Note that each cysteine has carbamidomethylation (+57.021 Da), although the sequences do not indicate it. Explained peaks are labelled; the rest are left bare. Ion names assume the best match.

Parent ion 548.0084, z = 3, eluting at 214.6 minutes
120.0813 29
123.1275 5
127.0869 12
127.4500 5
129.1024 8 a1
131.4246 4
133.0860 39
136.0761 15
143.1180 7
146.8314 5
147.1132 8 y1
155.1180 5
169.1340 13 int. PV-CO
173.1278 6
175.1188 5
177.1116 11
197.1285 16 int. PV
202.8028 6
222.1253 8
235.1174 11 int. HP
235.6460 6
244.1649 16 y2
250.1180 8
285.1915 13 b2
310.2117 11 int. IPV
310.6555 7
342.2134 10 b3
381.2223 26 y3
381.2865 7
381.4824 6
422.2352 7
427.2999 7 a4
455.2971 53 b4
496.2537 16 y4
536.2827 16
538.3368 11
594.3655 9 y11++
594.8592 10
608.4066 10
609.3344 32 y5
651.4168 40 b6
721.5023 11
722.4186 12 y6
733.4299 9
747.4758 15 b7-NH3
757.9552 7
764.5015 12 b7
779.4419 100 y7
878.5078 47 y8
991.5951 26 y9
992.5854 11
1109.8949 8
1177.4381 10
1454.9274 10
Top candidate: (carb)-LKGIPVLVGLLDHPK
Match probability: 99%
Lower-ranked matches: none in contention
Mods: carbamylation on the N-terminus; Elemental formula: C77H132N20O19; Calculated mass: 1640.9978 Da; Precursor error: +3.4 ppm; Intensity explained: 62%; Cleavages seen: 12 of 14; Protein: Catenin delta-1 (CTNND1, O60716); Protein's organism: Homo sapiens; Neutral mass: 1641.003 Da

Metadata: Species sampled: Homo sapiens. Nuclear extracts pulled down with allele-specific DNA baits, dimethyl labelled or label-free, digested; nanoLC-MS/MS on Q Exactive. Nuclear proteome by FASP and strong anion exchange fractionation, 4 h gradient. The sample: strain: LoVo. The protein sample was treated with trypsin for digestion. The spectra were recorded with HCD fragmentation.